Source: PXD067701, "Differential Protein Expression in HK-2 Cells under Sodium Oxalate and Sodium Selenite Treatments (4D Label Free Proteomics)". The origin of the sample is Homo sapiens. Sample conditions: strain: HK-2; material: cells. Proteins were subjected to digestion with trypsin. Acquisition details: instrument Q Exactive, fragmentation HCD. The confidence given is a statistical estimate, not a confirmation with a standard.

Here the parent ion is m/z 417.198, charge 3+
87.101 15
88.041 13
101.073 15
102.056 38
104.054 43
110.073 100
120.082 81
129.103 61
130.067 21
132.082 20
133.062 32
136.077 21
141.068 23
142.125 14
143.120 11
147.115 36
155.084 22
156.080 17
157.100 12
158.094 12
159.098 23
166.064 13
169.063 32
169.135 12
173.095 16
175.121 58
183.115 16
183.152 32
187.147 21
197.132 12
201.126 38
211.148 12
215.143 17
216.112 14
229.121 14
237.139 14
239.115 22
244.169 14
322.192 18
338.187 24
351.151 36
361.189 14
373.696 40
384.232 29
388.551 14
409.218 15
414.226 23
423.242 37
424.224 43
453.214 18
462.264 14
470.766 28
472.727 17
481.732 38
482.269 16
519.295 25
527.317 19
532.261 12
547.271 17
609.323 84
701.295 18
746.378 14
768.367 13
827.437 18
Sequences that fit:
* EGTDTHWTFR [99%]
Mods: none
Monoisotopic mass: 1248.5523 Da
Explained intensity: 39%
Backbone bonds with an ion: 8 of 9
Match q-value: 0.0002
Source protein: Long-chain fatty acid transport protein 4 (SLC27A4, Q6P1M0)
Position in protein: 96-105
Organism: Homo sapiens
Neutral mass: 1248.572 Da
Peptide ends: one end was not made by the enzyme
Ions assigned: y1 = 175.121 | y2 = 322.192 | y3 = 423.242 | y4 = 609.323 | y5 = 746.378 | y5(2+) = 373.696 | y6(2+) = 424.224 | y7(2+) = 481.732 | y8(2+) = 532.261 | y1-NH3 = 158.094 | y7-H2O(2+) = 472.727 | b2-H2O = 169.063 | a1 = 102.056 | imm D = 88.041 | imm H = 110.073 | imm F = 120.082